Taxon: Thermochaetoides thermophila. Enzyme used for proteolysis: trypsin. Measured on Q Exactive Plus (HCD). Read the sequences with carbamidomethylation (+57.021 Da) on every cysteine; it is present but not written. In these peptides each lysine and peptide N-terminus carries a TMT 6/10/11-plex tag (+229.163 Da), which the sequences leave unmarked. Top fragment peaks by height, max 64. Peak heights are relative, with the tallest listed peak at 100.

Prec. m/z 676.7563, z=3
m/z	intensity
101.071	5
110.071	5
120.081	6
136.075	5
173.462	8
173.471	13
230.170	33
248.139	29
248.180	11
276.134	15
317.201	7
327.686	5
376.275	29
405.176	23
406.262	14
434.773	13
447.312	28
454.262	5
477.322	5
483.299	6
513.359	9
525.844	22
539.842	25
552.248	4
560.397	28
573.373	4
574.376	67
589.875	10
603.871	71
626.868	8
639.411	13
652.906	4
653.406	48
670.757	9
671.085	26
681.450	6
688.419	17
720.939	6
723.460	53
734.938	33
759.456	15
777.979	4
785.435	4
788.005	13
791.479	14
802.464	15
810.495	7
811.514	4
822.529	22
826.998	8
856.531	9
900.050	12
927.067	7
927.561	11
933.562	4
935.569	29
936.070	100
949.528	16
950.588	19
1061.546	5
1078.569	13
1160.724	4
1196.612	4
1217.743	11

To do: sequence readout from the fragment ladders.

The precursor is at m/z 676.7563, its charge is 3+, and its neutral mass is 2027.247 Da.

With water plus a proton (19.018) as the starting point, the y ladder from the C-terminus reads:
y1 376.275: +357.257 = K(+229.16)
y2 447.312: +71.037 = A
y3 560.397: +113.085 = L/I
y4 723.460: +163.063 = Y
y5 822.529: +99.069 = V
y6 950.588: +128.059 = Q
y8 1160.724: +210.136 = a mass that would fit L/I + P
y9 1217.743: +57.019 = G
From the final y ion to the whole peptide (MH+): 810.51 = a gap, not read here

b fragments, read from the N-terminus, starting with one proton (1.007):
b1 317.201: +316.194 = S with the terminal +229.16
b2 454.262: +137.061 = H
b3 811.514: +357.252 = K(+229.16)

Partial sequence: SHKG<gap 210.136>QVYLAK. Mass does not tell L from I, so L stands for either.

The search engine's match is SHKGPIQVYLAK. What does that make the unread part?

210.136: PI, 210.137 by calculation
Whole peptide: calculated 2027.250 Da, measured 2027.247.

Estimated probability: 99%
Annotation: imm(Q) 101.071, imm(H) 110.071, imm(Y) 136.075, tag ion 230.170, b1+ 317.201, y1+ 376.275, b3++ 406.262, b4++ 434.773, y2+ 447.312, b2+ 454.262, b5++ 483.299, b6++ 539.842, y3+ 560.397, b7++ 603.871, b8++ 653.406, prec-H2O+++ 670.757, prec-NH3+++ 671.085, y4+ 723.460, b9++ 734.938, y10++ 788.005, b10++ 791.479, b3+ 811.514, y5+ 822.529, b11++ 826.998, y11++ 856.531, y6-NH3+ 933.562, y6+ 950.588, y8+ 1160.724, y9+ 1217.743